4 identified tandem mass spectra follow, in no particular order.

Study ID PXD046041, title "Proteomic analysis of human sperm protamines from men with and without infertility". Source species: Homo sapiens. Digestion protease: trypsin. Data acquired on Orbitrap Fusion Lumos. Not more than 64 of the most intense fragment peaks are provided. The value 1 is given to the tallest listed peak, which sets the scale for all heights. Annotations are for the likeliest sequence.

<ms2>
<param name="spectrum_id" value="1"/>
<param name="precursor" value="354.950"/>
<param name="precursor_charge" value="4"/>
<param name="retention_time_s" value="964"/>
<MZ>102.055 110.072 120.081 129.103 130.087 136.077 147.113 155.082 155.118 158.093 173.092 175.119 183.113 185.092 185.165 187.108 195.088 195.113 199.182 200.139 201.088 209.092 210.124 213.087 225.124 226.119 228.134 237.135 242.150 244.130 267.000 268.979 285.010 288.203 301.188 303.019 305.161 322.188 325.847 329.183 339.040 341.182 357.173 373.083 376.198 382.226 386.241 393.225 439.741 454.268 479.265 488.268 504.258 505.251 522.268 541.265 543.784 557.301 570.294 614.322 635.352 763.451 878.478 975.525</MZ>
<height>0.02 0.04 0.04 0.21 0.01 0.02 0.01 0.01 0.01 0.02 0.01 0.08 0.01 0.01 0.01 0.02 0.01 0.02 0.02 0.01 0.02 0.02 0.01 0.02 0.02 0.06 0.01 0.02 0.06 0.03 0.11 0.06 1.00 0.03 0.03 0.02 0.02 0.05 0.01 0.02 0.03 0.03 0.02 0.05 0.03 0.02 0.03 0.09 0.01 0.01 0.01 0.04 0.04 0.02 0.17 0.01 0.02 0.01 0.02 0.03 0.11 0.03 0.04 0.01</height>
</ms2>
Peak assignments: {"175.119": "y1 +R", "322.188": "y2 +F", "393.225": "y3 +A", "522.268": "y4 +E", "635.352": "y5 +I", "763.451": "y6 +K", "382.226": "y6++", "878.478": "y7 +D", "439.741": "y7++", "975.525": "y8 +P", "488.268": "y8++", "325.847": "y8+++", "158.093": "y1-NH3", "305.161": "y2-NH3", "376.198": "y3-NH3", "504.258": "y4-H2O", "479.265": "y8-H2O++", "543.784": "y9-H2O++", "329.183": "internal KAE", "341.182": "internal PDK", "454.268": "internal PDKI", "102.055": "imm(E)", "120.081": "imm(F)"}
Proposed peptide: IKAEPDKIEAFR, probability 0.99
Backbone bonds with an ion: 8 of 11

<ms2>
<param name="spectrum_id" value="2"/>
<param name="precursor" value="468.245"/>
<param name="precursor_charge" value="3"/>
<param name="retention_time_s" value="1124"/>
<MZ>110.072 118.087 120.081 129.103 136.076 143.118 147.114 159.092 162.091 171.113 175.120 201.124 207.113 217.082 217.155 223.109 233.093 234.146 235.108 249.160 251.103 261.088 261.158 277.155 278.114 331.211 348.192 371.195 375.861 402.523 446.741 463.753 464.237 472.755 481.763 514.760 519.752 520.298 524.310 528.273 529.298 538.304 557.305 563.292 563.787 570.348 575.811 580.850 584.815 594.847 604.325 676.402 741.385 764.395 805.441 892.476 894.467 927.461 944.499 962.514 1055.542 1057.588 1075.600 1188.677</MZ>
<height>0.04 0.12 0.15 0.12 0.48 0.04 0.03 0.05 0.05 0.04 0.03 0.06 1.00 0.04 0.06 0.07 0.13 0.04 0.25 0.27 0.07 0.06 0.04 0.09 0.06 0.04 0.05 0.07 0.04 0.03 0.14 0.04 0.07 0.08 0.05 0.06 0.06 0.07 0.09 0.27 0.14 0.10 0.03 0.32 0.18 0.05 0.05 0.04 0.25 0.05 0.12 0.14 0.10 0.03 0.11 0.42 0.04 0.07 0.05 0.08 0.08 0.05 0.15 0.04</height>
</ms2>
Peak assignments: {"147.114": "y1 +K", "234.146": "y2 +S", "676.402": "y6", "805.441": "y7 +E", "892.476": "y8 +S", "446.741": "y8++", "1055.542": "y9 +Y", "528.273": "y9++", "584.815": "y10++ +L", "235.108": "b2 +SF", "348.192": "b3 +L", "129.103": "y1-H2O", "575.811": "y10-H2O++", "207.113": "a2", "201.124": "internal LS", "217.082": "internal SE", "223.109": "internal YS-CO", "233.093": "internal YS-H2O", "249.160": "internal LY-CO", "251.103": "internal YS", "261.158": "internal FL", "277.155": "internal LY", "120.081": "imm(F)", "136.076": "imm(Y)"}
Proposed peptide: SFLYSELSNKSK, probability 0.99
Backbone bonds with an ion: 7 of 11

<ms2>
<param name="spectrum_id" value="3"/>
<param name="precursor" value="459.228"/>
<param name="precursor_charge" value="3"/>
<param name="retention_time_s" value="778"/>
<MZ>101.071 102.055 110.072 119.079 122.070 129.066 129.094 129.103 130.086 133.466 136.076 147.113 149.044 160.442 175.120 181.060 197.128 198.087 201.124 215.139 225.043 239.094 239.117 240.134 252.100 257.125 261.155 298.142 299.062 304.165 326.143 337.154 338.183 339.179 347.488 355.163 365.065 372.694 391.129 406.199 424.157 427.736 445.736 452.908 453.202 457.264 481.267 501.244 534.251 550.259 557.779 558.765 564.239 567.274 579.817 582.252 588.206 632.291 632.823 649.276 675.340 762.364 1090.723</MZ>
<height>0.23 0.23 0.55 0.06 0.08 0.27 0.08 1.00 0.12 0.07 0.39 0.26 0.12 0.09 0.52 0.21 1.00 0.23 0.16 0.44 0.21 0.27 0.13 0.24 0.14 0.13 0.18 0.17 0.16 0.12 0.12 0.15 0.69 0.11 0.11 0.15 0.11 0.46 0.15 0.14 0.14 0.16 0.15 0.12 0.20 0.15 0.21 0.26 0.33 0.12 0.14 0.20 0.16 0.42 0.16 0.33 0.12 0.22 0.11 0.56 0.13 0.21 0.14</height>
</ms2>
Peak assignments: {"147.113": "y1 +K", "261.155": "y2 +N", "239.117": "y4++ +SE", "534.251": "y5 +G", "649.276": "y6 +D", "762.364": "y7 +I", "445.736": "y8++ +K", "567.274": "y10++ +NE", "129.103": "y1-H2O", "130.086": "y1-NH3", "501.244": "y9-H2O++", "558.765": "y10-NH3++", "102.055": "a1", "215.139": "a2"}
Proposed peptide: EINEKIDGSENK, probability 0.99
Backbone bonds with an ion: 8 of 11

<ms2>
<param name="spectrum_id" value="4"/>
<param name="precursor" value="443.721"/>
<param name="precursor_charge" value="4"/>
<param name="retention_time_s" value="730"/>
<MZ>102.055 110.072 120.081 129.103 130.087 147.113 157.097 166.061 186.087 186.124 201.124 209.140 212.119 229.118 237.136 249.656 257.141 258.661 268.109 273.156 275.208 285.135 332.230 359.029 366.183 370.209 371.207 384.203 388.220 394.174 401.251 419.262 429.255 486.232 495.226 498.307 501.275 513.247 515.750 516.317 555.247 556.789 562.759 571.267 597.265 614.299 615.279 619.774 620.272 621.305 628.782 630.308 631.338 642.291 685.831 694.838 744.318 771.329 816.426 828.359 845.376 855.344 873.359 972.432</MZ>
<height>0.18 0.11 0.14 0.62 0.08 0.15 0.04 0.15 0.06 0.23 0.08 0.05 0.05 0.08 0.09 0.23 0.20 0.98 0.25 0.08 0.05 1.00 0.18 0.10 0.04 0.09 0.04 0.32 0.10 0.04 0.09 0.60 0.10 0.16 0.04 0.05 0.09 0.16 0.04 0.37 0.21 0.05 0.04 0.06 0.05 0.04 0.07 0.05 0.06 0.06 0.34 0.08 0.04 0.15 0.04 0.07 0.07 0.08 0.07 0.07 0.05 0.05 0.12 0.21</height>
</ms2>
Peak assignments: {"147.113": "y1 +K", "275.208": "y2 +K", "332.230": "y3 +G", "419.262": "y4 +S", "516.317": "y5 +P", "258.661": "y5++", "631.338": "y6 +D", "816.426": "y8 +GQ", "501.275": "y10++ +GK", "694.838": "y13++ +EEE", "285.135": "b2 +FH", "384.203": "b3 +V", "513.247": "b4 +E", "642.291": "b5 +E", "771.329": "b6 +E", "828.359": "b7 +G", "571.267": "b10++ +KGQ", "628.782": "b11++ +D", "129.103": "y1-H2O", "130.087": "y1-NH3", "401.251": "y4-H2O", "498.307": "y5-H2O", "249.656": "y5-H2O++", "556.789": "y11-H2O++", "621.305": "y12-H2O++", "685.831": "y13-H2O++", "562.759": "b10-NH3++", "619.774": "b11-H2O++", "620.272": "b11-NH3++", "257.141": "a2", "614.299": "a5", "186.087": "internal GQ", "186.124": "internal GK", "201.124": "internal VE-CO", "209.140": "internal HV-CO", "229.118": "internal VE", "237.136": "internal HV", "273.156": "internal SGK", "370.209": "internal PSGK", "371.207": "internal GKGQ", "102.055": "imm(E)", "110.072": "imm(H)", "120.081": "imm(F)"}
Proposed peptide: FHVEEEGKGQDPSGKK, probability 0.99
Backbone bonds with an ion: 13 of 15